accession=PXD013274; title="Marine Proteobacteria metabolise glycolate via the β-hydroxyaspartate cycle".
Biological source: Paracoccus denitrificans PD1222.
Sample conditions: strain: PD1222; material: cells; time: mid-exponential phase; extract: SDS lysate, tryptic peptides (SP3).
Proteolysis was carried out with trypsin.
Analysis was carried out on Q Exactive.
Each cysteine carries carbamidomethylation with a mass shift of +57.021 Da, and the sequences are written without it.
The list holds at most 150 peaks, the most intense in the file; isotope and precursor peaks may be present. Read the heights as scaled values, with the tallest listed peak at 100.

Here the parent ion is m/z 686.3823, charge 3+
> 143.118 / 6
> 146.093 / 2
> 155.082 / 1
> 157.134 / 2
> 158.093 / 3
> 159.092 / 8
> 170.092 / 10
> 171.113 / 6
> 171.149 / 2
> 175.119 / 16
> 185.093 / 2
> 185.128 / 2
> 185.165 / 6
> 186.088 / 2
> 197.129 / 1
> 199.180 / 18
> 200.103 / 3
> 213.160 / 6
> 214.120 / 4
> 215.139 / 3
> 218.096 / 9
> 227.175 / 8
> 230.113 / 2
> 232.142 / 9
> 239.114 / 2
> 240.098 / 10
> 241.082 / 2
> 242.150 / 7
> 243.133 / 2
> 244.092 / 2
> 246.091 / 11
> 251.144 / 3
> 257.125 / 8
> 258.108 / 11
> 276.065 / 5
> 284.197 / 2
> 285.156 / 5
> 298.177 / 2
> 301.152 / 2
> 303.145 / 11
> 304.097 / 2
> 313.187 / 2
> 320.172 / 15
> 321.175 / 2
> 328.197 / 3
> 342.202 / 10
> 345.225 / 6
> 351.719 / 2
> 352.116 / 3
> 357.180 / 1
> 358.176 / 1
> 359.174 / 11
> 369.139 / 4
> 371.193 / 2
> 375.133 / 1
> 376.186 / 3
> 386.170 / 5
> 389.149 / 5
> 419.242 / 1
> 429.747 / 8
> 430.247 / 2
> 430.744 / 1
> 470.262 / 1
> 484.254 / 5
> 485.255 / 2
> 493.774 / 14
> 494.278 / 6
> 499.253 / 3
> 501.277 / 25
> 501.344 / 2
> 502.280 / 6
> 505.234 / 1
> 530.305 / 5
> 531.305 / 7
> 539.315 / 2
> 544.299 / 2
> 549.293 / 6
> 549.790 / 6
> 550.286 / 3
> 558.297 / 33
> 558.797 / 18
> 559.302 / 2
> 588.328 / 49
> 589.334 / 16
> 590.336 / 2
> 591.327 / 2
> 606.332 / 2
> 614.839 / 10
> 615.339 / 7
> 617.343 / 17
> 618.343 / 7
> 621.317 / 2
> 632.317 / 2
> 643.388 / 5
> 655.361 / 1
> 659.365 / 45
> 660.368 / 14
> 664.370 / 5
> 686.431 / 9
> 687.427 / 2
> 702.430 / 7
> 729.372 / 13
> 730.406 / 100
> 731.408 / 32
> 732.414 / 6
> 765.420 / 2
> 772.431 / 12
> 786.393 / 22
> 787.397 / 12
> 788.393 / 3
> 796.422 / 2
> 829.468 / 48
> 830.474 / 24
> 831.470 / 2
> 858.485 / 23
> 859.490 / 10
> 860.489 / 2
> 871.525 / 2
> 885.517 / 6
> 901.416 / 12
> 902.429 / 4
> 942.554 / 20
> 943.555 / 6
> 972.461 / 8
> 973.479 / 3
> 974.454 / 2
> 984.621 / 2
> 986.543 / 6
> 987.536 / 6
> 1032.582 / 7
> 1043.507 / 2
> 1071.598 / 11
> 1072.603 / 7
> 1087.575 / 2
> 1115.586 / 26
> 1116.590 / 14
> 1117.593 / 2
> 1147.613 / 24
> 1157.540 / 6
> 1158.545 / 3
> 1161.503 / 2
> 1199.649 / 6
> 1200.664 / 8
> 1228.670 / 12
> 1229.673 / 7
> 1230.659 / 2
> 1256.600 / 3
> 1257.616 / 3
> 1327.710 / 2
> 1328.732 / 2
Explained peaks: internal-VA-CO = 143.118, y1-NH3 = 158.093, imm(W) = 159.092, internal-VA = 171.113, y1 = 175.119, internal-PS = 185.093, internal-LV-CO = 185.165, internal-LI-CO = 199.180, internal-AAG = 200.103, internal-LV = 213.160, internal-EL-CO = 215.139, internal-LI = 227.175, internal-QE-CO = 230.113, y2 = 232.142, internal-QE-H2O = 240.098, internal-IQ = 242.150, internal-EL = 243.133, internal-QQ = 257.125, internal-QE = 258.108, internal-LVA = 284.197, internal-PSL = 298.177, b2-NH3 = 303.145, b2 = 320.172, b2+i = 321.175, y3-NH3 = 328.197, internal-ELV = 342.202, y3 = 345.225, internal-QEL = 371.193, internal-QQE = 386.170, b7(2+) = 429.747, b7(2+)+i = 430.247, internal-QELV = 470.262, b8(2+) = 493.774, b8(2+)+i = 494.278, internal-IQQE = 499.253, y4 = 531.305, b9-H2O(2+) = 549.293, b9-H2O(2+)+i = 549.790, b9-H2O(2+)+2i = 550.286, b9(2+) = 558.297, b9(2+)+i = 558.797, b9(2+)+2i = 559.302, y5 = 588.328, y5+i = 589.334, y5+2i = 590.336, y11-H2O(2+) = 591.327, b10(2+) = 614.839, b10(2+)+i = 615.339, b5 = 617.343, b5+i = 618.343, b11-H2O(2+) = 655.361, y6 = 659.365, y6+i = 660.368, b11(2+) = 664.370, y7 = 730.406, y7+i = 731.408, y7+2i = 732.414, y8 = 829.468, y8+i = 830.474, y8+2i = 831.470, b7 = 858.485, b7+i = 859.490, b7+2i = 860.489, y9 = 942.554, y9+i = 943.555, b8 = 986.543, y10 = 1071.598, y10+i = 1072.603, b9 = 1115.586, b9+i = 1116.590, b9+2i = 1117.593, y11 = 1199.649, b10 = 1228.670, b10+i = 1229.673, y12 = 1327.710
Candidate: YRPSLIQQELVAAGWLGR
Probability: 99%
Also possible: n/a
Modified residues: none
Elemental formula: C94H149N27O25
Precursor error: +1.6 ppm
Share of listed intensity explained: 71%
Cleavages seen: 14 of 17
Taxon: Paracoccus denitrificans